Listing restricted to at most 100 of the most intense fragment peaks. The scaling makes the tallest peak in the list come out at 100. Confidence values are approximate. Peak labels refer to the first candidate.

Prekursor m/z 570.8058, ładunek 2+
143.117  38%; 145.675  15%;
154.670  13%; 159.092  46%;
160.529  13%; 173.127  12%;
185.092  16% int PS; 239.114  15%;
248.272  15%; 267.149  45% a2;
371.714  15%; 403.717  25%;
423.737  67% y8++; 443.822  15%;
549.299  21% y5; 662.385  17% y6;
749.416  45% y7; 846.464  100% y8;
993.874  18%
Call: FFPSLSSLSR
Confidence in the match: 90%
Not ruled out: none in contention
PTMs: none; Calculated mass: 1139.5975 Da; Matched intensity: 56%; Backbone bonds with an ion: 4 of 9; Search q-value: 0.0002; Taxon: Caenorhabditis elegans; Measured neutral mass: 1139.597 Da; Order taken from the database: S6-R10

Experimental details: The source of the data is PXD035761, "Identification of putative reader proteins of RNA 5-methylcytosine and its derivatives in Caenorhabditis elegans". Source organism: Caenorhabditis elegans. Recorded for this sample: material: whole worm lysate, RNA bait pulldown; time: gravid adult; medium: NGM plates with E. coli HB101. Peptides were produced with trypsin as the protease. Instrument of acquisition: Q Exactive. The peak lists were processed by MaxQuant, which moves fragments of known charge to their 1+ m/z.